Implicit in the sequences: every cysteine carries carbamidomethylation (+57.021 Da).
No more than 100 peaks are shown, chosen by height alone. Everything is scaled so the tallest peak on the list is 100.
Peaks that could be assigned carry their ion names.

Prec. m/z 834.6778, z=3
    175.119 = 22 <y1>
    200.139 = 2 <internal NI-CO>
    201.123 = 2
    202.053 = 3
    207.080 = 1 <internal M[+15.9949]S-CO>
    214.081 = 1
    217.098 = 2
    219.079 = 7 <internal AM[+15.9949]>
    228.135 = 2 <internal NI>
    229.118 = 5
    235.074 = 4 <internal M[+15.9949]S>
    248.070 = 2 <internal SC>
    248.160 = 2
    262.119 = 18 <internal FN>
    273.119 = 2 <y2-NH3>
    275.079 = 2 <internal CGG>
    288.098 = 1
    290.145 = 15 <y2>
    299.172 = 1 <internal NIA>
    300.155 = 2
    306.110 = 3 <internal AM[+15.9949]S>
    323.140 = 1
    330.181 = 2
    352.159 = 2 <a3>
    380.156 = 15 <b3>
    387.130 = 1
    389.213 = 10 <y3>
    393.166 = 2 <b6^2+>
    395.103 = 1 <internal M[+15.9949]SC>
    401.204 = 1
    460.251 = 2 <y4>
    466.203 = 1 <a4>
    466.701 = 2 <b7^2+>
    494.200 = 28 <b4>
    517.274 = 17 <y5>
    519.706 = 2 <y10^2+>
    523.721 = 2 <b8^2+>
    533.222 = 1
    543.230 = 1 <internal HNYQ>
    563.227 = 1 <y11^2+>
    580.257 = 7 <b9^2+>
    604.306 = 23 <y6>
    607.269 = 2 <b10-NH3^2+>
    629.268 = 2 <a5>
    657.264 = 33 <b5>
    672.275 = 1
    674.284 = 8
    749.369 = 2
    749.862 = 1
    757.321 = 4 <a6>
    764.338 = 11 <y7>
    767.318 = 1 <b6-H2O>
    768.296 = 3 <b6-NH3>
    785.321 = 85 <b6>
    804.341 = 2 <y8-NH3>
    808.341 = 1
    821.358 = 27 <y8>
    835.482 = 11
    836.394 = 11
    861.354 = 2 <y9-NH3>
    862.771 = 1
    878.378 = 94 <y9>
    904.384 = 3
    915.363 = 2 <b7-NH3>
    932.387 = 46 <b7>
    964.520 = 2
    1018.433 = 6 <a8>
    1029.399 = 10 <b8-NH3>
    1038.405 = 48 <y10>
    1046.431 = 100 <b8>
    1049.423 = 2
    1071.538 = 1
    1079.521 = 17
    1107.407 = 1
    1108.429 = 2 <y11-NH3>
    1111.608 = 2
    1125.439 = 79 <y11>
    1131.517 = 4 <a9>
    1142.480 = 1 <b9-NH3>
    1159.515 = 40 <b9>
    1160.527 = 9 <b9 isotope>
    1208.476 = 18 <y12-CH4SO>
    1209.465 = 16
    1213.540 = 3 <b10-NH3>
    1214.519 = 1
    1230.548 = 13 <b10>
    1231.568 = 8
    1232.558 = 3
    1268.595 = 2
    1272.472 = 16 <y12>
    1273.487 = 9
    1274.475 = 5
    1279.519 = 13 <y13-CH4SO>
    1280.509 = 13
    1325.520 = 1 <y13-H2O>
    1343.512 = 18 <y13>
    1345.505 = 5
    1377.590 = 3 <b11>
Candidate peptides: {"[+42.0106]-AEHNYQFNIAM[+15.9949]SCGGCSGAVDR": "99%"}
PTMs: acetylation on the N-terminus and oxidation on M11
Molecular formula: C101H152N32O37S3
Calculated mass: 2501.0158 Da
Precursor error: -1.7 ppm
Explained intensity: 85%
Bonds covered: 19 of 21
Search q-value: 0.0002
Source protein: HMA domain-containing protein (BJF96_g4090, A0A2J8FG10)
Protein's organism: Verticillium dahliae
Order taken from the database: A1-H3

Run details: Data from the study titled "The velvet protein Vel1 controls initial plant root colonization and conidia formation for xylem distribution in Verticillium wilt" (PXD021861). This sample is of Verticillium dahliae JR2 origin. Sample conditions: strain: JR2; material: mycelium; medium: potato dextrose medium; time: 72 h growth; extract: GFP-Trap affinity pull-down. Digest: trypsin. Data acquired on Q Exactive HF. These are deconvoluted peaks, so an ion of higher charge, the precursor included, can appear at its 1+ m/z.